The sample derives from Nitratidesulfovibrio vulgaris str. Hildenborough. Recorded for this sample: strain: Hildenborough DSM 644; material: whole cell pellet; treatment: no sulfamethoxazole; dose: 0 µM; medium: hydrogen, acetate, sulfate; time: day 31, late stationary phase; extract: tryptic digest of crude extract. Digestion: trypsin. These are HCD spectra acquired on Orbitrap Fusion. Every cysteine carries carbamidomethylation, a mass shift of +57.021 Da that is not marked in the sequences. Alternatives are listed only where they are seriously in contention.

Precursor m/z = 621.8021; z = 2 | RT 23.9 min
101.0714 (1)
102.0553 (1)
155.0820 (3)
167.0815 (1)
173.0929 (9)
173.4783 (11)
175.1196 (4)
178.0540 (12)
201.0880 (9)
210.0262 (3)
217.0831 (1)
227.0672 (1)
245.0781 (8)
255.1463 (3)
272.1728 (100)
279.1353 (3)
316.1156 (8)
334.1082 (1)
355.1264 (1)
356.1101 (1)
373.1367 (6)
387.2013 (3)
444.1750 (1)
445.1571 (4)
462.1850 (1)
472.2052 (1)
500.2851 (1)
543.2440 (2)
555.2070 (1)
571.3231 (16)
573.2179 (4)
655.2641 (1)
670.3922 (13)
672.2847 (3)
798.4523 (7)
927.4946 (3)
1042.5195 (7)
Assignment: AEDEQVAIDPR
Conf.: confident, 99%
Mods: none; Mass error: +0.7 ppm; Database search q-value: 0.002; From protein: Transcriptional regulator, putative (DVU_3084, Q726M2); Organism: Nitratidesulfovibrio vulgaris; Precursor neutral mass: 1241.590 Da; Peptide ends: one end was not made by the enzyme
Assigned peaks: immonium Q 101.0714; immonium E 102.0553; a2 173.0929; y1 175.1196; b2 201.0880; int. ED-CO 217.0831; int. ED-H2O 227.0672; int. ED 245.0781; y2-NH3 255.1463; y2 272.1728; b3 316.1156; int. DEQ-H2O 355.1264; int. DEQ 373.1367; y3 387.2013; b4 445.1571; int. DEQV 472.2052; y4 500.2851; b5-H2O 555.2070; y5 571.3231; b5 573.2179; b6-NH3 655.2641; y6 670.3922; b6 672.2847; y7 798.4523; y8 927.4946; y9 1042.5195